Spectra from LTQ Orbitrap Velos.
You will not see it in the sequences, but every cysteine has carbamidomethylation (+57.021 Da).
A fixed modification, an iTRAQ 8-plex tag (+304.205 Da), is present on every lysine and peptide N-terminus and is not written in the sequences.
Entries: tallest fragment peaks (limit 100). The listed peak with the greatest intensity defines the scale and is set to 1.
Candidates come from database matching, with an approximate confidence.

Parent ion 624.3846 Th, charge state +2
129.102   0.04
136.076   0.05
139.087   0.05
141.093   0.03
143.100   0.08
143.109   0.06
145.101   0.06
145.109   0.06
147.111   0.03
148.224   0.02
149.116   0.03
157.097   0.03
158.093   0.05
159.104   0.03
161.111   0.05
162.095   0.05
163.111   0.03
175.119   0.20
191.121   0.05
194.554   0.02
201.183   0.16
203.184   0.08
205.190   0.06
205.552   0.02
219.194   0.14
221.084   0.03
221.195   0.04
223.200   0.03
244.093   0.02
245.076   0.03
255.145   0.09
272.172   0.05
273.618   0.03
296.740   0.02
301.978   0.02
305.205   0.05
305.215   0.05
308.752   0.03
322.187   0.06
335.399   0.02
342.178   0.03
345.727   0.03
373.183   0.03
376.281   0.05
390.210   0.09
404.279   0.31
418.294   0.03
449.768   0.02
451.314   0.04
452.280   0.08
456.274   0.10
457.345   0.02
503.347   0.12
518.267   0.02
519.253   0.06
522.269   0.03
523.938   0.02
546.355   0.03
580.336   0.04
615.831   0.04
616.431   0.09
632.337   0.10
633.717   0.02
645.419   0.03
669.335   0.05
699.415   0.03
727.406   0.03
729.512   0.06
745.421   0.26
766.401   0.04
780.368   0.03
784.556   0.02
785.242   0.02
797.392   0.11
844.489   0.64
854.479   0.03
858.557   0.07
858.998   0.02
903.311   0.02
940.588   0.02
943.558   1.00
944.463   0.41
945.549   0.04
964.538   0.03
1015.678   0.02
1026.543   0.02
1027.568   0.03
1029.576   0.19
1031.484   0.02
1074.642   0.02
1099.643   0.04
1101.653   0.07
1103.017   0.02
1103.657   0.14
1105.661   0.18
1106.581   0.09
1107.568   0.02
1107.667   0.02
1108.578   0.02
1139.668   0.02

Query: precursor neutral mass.
It comes to 1246.755 Da, via (m/z − 1.00728) × 2.

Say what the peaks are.
  175.119 y1
  390.210 y3
  519.253 y4
  632.337 y5
  745.421 y6
  844.489 y7
  404.279 b1
  503.347 b2
  616.431 b3
  729.512 b4
  858.557 b5
  158.093 y1-NH3
  373.183 y3-NH3
  727.406 y6-H2O
  376.281 a1
  305.215 tag ion

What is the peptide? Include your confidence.
1) VVLLENTR	99%